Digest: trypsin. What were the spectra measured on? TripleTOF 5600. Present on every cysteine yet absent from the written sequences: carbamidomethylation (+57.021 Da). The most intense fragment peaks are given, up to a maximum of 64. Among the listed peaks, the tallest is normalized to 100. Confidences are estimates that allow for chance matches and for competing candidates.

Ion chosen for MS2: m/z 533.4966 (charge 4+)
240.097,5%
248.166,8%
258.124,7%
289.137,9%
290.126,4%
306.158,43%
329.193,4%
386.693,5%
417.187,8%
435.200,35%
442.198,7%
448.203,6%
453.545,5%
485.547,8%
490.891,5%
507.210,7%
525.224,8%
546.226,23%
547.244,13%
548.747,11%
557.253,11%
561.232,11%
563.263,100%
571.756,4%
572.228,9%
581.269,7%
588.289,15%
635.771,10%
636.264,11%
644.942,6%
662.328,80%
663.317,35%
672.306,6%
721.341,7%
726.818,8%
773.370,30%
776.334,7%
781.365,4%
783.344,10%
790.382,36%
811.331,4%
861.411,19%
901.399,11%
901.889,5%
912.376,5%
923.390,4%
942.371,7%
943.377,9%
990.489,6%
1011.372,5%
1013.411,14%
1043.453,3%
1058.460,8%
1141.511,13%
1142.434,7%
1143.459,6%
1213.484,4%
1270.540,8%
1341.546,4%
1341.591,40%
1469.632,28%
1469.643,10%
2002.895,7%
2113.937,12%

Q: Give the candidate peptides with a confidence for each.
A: KAMDDEGRTHEAQVQEMR
Confidence: very high, 99%

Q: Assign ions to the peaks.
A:
289.137: y2-NH3
306.158: y2
386.693: y6-H2O 2+
417.187: y3-H2O
435.200: y3
546.226: y4-NH3
561.232: b5
563.263: y4
635.771: b11 2+
662.328: y5
721.341: y12 2+
726.818: b13-NH3 2+
773.370: y6-NH3
776.334: b14-NH3 2+
790.382: y6
861.411: y7
1141.511: b10
1270.540: b11
1341.591: b12
1469.643: b13
2002.895: y17

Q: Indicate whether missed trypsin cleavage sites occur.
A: The enzyme failed to cut after K1 and R8, giving a count of 2.

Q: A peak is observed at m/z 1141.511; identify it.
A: m/z 1141.511 corresponds to b10, i.e. the first 10 residues (KAMDDEGRTH), charge 1+.